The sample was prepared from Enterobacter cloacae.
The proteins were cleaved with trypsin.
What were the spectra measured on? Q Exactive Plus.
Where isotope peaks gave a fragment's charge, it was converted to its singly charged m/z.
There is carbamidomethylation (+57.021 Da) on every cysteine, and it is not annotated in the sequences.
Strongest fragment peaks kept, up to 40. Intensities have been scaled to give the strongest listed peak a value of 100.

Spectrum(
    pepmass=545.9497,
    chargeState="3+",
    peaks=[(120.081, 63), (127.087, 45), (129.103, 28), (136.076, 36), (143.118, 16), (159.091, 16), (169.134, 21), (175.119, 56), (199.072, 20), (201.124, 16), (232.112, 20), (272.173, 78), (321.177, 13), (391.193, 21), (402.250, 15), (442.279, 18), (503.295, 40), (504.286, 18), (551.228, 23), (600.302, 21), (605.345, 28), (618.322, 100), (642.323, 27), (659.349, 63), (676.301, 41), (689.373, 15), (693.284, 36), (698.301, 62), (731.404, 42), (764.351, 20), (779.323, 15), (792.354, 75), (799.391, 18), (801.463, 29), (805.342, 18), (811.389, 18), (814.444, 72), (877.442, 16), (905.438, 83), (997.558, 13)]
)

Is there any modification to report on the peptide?
No, nothing to report.

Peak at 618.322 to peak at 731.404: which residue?
The separation is 113.082, consistent with leucine or isoleucine (L/I) at residue mass 113.084.

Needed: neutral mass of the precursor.
Result 1634.827 Da; calc: (m/z − 1.00728) × 3.

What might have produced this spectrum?
1. DEREYVLIDTAGVR	confident, 99%

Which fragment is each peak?
immonium Y (136.08), y(1) (175.12), y(4) (402.25), y(5) (503.30), y(6) (618.32), b(5) (693.28), y(7) (731.40), b(6) (792.35), a(7) (877.44), b(7) (905.44)